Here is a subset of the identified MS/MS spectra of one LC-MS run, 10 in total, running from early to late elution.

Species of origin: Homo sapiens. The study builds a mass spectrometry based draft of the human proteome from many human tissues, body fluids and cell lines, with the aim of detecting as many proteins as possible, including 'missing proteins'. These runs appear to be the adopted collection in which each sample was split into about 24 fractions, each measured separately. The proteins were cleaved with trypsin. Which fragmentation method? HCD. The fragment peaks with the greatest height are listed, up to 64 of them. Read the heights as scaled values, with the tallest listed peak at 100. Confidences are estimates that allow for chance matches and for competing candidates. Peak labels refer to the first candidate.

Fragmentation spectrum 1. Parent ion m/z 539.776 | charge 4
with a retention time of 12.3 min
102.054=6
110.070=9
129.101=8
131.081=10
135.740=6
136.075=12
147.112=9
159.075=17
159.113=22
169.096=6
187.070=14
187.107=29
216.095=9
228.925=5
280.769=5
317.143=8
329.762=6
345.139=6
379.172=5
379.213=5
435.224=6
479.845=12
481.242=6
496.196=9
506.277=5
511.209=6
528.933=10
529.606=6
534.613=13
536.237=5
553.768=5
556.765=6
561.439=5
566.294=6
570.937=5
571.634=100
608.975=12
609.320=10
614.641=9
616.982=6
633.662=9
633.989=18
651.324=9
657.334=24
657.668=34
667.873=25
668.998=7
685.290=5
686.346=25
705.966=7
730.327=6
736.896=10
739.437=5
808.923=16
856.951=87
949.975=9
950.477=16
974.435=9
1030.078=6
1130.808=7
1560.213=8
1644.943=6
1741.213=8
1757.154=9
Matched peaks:
m/z 102.054: immonium E
m/z 110.070: immonium H
m/z 129.101: y(1)-H2O
m/z 131.081: y(2)(2+)
m/z 147.112: y(1)
m/z 159.075: int(SA)
m/z 159.113: a(2)
m/z 169.096: b(2)-H2O
m/z 187.070: int(GE)
m/z 187.107: b(2)
m/z 216.095: int(SAG)
m/z 345.139: int(SAGE)
m/z 379.172: int(PGSH)
m/z 571.634: y(17)(3+)
m/z 614.641: y(18)(3+)
m/z 633.662: y(19)(3+)
m/z 657.334: y(20)(3+)
m/z 657.668: y(20)(3+) iso1
m/z 667.873: y(13)(2+)
m/z 686.346: y(21)(3+)
m/z 856.951: y(17)(2+)
m/z 949.975: y(19)(2+)
m/z 950.477: y(19)(2+) iso1
First choice: VSAGEPGSHPSPAPRRSPAGNK [strong, 90%]
Calculated mass: 2155.0883 Da | Bonds covered: 8 of 21

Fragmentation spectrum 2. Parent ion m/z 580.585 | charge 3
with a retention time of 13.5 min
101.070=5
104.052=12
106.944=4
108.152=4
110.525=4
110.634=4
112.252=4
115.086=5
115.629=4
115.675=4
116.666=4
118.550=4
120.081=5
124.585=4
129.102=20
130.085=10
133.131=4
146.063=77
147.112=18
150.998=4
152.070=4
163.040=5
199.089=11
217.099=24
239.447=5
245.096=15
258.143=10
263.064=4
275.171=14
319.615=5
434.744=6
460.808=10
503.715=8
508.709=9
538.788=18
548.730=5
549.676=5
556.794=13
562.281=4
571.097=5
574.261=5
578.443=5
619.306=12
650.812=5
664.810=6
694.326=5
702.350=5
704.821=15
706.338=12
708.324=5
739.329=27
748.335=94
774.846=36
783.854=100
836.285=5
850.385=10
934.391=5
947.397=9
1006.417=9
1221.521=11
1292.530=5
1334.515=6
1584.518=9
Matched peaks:
m/z 101.070: immonium Q
m/z 104.052: immonium M
m/z 129.102: y(1)-H2O
m/z 130.085: y(1)-NH3
m/z 146.063: a(1)
m/z 147.112: y(1)
m/z 217.099: a(2)
m/z 245.096: b(2)
m/z 258.143: y(2)-NH3
m/z 275.171: y(2)
m/z 508.709: b(10)-H2O(2+)
m/z 562.281: y(5)
m/z 619.306: y(6)
m/z 704.821: y(14)(2+)
m/z 706.338: y(7)
m/z 739.329: y(15)-H2O(2+)
m/z 748.335: y(15)(2+)
m/z 774.846: y(16)-H2O(2+)
m/z 783.854: y(16)(2+)
m/z 850.385: y(9)
m/z 947.397: b(9)
First choice: [Acetyl]-MASEREGSGSSGTGEQK [very strong, 99%]
Calculated mass: 1738.7428 Da | Bonds covered: 10 of 16

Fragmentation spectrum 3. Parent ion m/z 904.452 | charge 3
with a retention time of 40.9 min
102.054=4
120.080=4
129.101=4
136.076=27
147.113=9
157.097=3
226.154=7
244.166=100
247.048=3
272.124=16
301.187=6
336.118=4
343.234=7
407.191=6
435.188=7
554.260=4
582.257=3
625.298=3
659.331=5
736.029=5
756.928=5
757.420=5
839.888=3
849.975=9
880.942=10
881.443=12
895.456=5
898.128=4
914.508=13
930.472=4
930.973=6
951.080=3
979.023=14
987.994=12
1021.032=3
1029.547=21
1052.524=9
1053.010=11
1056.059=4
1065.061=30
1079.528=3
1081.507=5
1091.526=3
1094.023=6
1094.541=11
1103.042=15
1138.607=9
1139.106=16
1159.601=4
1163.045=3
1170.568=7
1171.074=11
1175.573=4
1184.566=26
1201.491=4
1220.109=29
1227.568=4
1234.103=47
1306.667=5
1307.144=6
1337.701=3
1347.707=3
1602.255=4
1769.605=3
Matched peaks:
m/z 102.054: immonium E
m/z 120.080: immonium F
m/z 129.101: a(2)
m/z 136.076: immonium Y
m/z 147.113: y(1)
m/z 157.097: b(2)
m/z 226.154: y(2)-H2O
m/z 244.166: y(2)
m/z 272.124: b(3)
m/z 301.187: y(3)
m/z 336.118: int(GDY)
m/z 407.191: a(4)
m/z 435.188: b(4)
m/z 554.260: a(5)
m/z 582.257: b(5)
m/z 756.928: y(14)(2+)
m/z 849.975: y(16)(2+)
m/z 898.128: parent-H2O(3+)
m/z 914.508: y(17)(2+)
m/z 979.023: y(18)(2+)
m/z 1021.032: y(19)-NH3(2+)
m/z 1029.547: y(19)(2+)
m/z 1056.059: y(20)-H2O(2+)
m/z 1065.061: y(20)(2+)
m/z 1138.607: y(21)(2+)
m/z 1139.106: y(21)(2+) iso1
m/z 1234.103: b(23)(2+)
First choice: VGDYFATEESVGTQTSVRQLQLGPK selected as M+1 [strong, 90%]
Calculated mass: 2709.3610 Da | Bonds covered: 12 of 24

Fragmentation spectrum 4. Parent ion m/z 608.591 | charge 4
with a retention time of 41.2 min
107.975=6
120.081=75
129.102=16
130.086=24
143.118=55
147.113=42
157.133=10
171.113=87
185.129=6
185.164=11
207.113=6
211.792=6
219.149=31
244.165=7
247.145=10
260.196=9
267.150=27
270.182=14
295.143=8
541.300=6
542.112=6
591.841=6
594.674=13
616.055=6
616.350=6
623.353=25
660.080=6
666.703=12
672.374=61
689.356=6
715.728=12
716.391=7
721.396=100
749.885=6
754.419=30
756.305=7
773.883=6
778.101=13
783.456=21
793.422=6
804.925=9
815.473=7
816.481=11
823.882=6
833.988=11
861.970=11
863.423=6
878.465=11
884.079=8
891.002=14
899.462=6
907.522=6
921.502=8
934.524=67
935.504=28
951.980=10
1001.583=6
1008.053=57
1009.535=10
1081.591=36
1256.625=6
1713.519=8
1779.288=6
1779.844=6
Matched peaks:
m/z 120.081: immonium F
m/z 129.102: y(1)-H2O
m/z 130.086: y(1)-NH3
m/z 143.118: a(2)
m/z 147.113: y(1)
m/z 171.113: b(2)
m/z 219.149: int(VF-CO)
m/z 247.145: int(VF)
m/z 260.196: y(2)
m/z 267.150: int(FF-CO)
m/z 270.182: b(3)
m/z 295.143: int(FF)
m/z 541.300: y(19)(4+)
m/z 623.353: y(17)(3+)
m/z 672.374: y(18)(3+)
m/z 721.396: y(19)(3+)
m/z 754.419: y(20)(3+)
m/z 778.101: y(21)(3+)
m/z 783.456: y(14)(2+)
m/z 793.422: b(15)-H2O(2+)
m/z 833.988: y(15)(2+)
m/z 891.002: y(16)(2+)
m/z 934.524: y(17)(2+)
m/z 1008.053: y(18)(2+)
m/z 1081.591: y(19)(2+)
First choice: VAVFFSNTPTRASPQLREAVLK [strong, 90%]
Calculated mass: 2430.3383 Da | Bonds covered: 10 of 21

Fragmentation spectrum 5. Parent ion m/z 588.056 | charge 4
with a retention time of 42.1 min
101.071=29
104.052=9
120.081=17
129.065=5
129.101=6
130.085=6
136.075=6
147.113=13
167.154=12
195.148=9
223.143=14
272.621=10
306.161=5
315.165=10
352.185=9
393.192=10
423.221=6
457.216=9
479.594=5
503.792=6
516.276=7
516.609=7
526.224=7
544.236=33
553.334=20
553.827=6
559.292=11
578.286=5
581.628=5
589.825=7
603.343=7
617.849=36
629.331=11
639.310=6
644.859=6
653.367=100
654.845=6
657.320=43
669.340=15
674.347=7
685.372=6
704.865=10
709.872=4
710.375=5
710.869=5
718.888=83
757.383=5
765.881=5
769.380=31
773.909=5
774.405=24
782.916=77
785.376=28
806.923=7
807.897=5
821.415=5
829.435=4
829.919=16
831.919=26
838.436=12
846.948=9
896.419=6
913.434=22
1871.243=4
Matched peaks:
m/z 101.071: immonium Q
m/z 104.052: immonium M
m/z 120.081: immonium F
m/z 129.101: y(1)-H2O
m/z 130.085: y(1)-NH3
m/z 147.113: y(1)
m/z 272.621: b(4)(2+)
m/z 393.192: b(6)(2+)
m/z 457.216: b(7)(2+)
m/z 479.594: y(12)(3+)
m/z 503.792: y(8)(2+)
m/z 526.224: b(4)-H2O
m/z 544.236: b(4)
m/z 553.334: y(9)(2+)
m/z 617.849: y(10)(2+)
m/z 639.310: b(5)-H2O
m/z 644.859: y(11)-NH3(2+)
m/z 653.367: y(11)(2+)
m/z 657.320: b(5)
m/z 709.872: y(12)-H2O(2+)
m/z 710.375: y(12)-NH3(2+)
m/z 718.888: y(12)(2+)
m/z 757.383: a(6)
m/z 773.909: y(13)-H2O(2+)
m/z 774.405: y(13)-NH3(2+)
m/z 782.916: y(13)(2+)
m/z 785.376: b(6)
m/z 838.436: y(14)-NH3(2+)
m/z 846.948: y(14)(2+)
m/z 896.419: b(7)-NH3
m/z 913.434: b(7)
First choice: [Acetyl]-ERESLQQMAEVTREGFRLK [very strong, 99%]
Calculated mass: 2348.1907 Da | Bonds covered: 9 of 18

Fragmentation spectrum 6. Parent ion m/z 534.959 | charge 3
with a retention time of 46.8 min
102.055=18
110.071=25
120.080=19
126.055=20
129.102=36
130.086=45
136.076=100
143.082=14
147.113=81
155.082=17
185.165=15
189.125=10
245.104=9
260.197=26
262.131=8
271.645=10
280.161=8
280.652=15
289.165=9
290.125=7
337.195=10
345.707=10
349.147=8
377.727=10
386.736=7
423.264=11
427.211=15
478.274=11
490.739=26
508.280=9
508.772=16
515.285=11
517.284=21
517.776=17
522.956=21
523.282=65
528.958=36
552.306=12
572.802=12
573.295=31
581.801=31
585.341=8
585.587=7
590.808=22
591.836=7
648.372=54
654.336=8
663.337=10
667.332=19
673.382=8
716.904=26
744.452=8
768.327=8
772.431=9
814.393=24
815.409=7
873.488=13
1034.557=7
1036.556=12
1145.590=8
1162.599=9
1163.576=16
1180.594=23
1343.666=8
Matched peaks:
m/z 102.055: immonium E
m/z 110.071: immonium H
m/z 120.080: immonium F
m/z 129.102: y(1)-H2O
m/z 130.086: y(1)-NH3
m/z 136.076: immonium Y
m/z 143.082: a(1)
m/z 147.113: y(1)
m/z 260.197: y(2)
m/z 280.161: b(4)-H2O(2+)
m/z 280.652: b(4)-NH3(2+)
m/z 289.165: b(4)(2+)
m/z 290.125: b(2)-H2O
m/z 337.195: b(5)-NH3(2+)
m/z 345.707: b(5)(2+)
m/z 423.264: y(3)
m/z 478.274: y(11)(3+)
m/z 517.284: b(8)-H2O(2+)
m/z 517.776: b(8)-NH3(2+)
m/z 528.958: parent-H2O(3+)
m/z 552.306: y(4)
m/z 581.801: b(9)-H2O(2+)
m/z 590.808: b(9)(2+)
m/z 591.836: y(9)(2+)
m/z 648.372: y(10)(2+)
m/z 663.337: b(10)-H2O(2+)
m/z 667.332: y(5)
m/z 673.382: b(5)-NH3
m/z 716.904: y(11)(2+)
m/z 814.393: y(6)
m/z 1034.557: b(8)-NH3
m/z 1162.599: b(9)-H2O
m/z 1163.576: b(9)-NH3
m/z 1180.594: b(9)
m/z 1343.666: b(10)
First choice: [Acetyl]-QHLRLVFDEYLK [very strong, 99%]
Calculated mass: 1601.8566 Da | Bonds covered: 11 of 11

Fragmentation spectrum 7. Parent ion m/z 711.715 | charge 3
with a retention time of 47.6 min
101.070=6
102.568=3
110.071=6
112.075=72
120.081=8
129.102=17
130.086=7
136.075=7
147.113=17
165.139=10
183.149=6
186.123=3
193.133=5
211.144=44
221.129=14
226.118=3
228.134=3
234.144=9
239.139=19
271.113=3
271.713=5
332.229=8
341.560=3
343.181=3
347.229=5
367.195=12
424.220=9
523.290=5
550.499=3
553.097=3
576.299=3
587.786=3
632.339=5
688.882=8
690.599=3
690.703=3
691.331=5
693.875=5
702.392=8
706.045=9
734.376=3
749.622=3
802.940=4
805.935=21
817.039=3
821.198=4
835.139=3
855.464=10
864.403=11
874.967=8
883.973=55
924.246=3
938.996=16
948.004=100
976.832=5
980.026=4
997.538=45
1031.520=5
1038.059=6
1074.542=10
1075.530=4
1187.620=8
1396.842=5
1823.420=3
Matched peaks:
m/z 101.070: immonium Q
m/z 112.075: a(1)
m/z 120.081: immonium F
m/z 129.102: y(1)-H2O
m/z 130.086: y(1)-NH3
m/z 136.075: immonium Y
m/z 147.113: y(1)
m/z 186.123: int(GK)
m/z 211.144: a(2)
m/z 221.129: b(2)-H2O
m/z 228.134: int(VQ)
m/z 239.139: b(2)
m/z 332.229: y(3)
m/z 367.195: b(3)
m/z 424.220: b(4)
m/z 523.290: b(5)
m/z 576.299: y(5)
m/z 632.339: y(17)(3+)
m/z 688.882: y(12)(2+)
m/z 691.331: y(6)
m/z 706.045: parent-NH3(3+)
m/z 805.935: y(14)(2+)
m/z 855.464: y(15)(2+)
m/z 874.967: y(16)-H2O(2+)
m/z 883.973: y(16)(2+)
m/z 938.996: y(17)-H2O(2+)
m/z 948.004: y(17)(2+)
m/z 997.538: y(18)(2+)
First choice: [Acetyl]-PVQGVAYVRFGLLDEDGKK [very strong, 99%]
Calculated mass: 2132.1266 Da | Bonds covered: 10 of 18

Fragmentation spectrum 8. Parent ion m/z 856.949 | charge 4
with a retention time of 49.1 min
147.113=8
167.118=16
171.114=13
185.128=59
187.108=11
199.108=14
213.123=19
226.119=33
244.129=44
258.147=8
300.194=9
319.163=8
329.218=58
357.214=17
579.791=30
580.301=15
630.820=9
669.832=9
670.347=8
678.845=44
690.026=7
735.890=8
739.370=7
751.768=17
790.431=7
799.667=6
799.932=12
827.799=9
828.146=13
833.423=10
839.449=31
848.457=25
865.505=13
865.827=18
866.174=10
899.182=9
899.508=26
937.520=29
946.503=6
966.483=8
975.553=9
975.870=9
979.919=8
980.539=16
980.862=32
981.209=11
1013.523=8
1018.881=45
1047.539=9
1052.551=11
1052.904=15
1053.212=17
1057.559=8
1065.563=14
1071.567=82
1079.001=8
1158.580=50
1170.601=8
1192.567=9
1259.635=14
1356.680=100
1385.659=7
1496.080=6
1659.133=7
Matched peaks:
m/z 147.113: y(1)
m/z 185.128: a(2)
m/z 213.123: b(2)
m/z 751.768: y(18)(3+)
m/z 827.799: y(20)(3+)
m/z 865.505: y(21)(3+)
m/z 899.182: y(22)(3+)
m/z 937.520: y(23)(3+)
m/z 980.539: y(24)(3+)
m/z 1018.881: y(25)(3+)
m/z 1052.551: y(26)(3+)
m/z 1071.567: y(27)(3+)
First choice: [Acetyl]-GLGTDEDTIIDIITHRSNVQRQQIRQTFK [strong, 90%]
Calculated mass: 3423.7859 Da | Bonds covered: 10 of 28

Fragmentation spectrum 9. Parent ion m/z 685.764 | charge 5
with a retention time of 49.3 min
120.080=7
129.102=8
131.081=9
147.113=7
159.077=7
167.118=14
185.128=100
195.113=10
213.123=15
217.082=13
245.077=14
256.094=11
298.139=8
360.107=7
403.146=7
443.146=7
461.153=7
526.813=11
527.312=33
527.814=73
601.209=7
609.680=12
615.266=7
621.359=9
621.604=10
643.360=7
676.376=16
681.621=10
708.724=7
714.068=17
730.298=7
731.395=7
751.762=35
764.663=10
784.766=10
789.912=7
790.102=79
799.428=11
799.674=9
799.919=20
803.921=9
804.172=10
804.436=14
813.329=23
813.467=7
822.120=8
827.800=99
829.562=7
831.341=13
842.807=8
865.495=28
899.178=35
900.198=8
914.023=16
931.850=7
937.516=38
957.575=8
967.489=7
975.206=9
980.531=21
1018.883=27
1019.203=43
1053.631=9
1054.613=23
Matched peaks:
m/z 120.080: immonium F
m/z 129.102: y(1)-H2O
m/z 131.081: int(GT-CO)
m/z 147.113: y(1)
m/z 159.077: int(GT)
m/z 185.128: a(2)
m/z 195.113: b(2)-H2O
m/z 213.123: b(2)
m/z 217.082: int(TD)
m/z 245.077: int(DE)
m/z 360.107: int(DED)
m/z 403.146: int(GTDE)
m/z 461.153: int(TDED)
m/z 615.266: b(6)
m/z 676.376: y(16)(3+)
m/z 714.068: y(17)(3+)
m/z 730.298: b(7)
m/z 751.762: y(18)(3+)
m/z 790.102: y(19)(3+)
m/z 813.329: b(8)-H2O
m/z 827.800: y(20)(3+)
m/z 831.341: b(8)
m/z 865.495: y(21)(3+)
m/z 899.178: y(22)(3+)
m/z 937.516: y(23)(3+)
m/z 980.531: y(24)(3+)
m/z 1018.883: y(25)(3+)
First choice: [Acetyl]-GLGTDEDTIIDIITHRSNVQRQQIRQTFK [strong, 90%]
Calculated mass: 3423.7859 Da | Bonds covered: 12 of 28

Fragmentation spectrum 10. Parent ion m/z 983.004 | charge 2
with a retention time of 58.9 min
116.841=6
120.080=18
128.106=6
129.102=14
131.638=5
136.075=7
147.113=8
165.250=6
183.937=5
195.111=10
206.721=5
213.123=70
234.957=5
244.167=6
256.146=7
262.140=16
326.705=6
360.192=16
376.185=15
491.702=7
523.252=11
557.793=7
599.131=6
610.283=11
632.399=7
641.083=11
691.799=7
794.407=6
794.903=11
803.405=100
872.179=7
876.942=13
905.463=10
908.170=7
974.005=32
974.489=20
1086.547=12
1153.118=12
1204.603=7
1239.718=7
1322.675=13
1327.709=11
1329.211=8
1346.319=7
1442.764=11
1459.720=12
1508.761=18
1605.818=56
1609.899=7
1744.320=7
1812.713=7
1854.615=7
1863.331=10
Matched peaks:
m/z 120.080: immonium F
m/z 128.106: a(1)
m/z 129.102: y(1)-H2O
m/z 147.113: y(1)
m/z 195.111: b(2)-H2O
m/z 213.123: b(2)
m/z 262.140: y(2)
m/z 360.192: b(3)
m/z 376.185: y(3)
m/z 523.252: y(4)
m/z 610.283: y(5)
m/z 794.407: y(13)-H2O(2+)
m/z 794.903: y(13)-NH3(2+)
m/z 803.405: y(13)(2+)
m/z 876.942: y(14)(2+)
m/z 905.463: y(15)(2+)
m/z 974.005: parent-H2O(2+)
m/z 974.489: parent-NH3(2+)
m/z 1322.675: y(11)
m/z 1442.764: b(12)
m/z 1508.761: y(12)
m/z 1605.818: y(13)
First choice: [Acetyl]-IGFPWSEIRNISFNDK [strong, 90%]
Calculated mass: 1963.9792 Da | Bonds covered: 10 of 15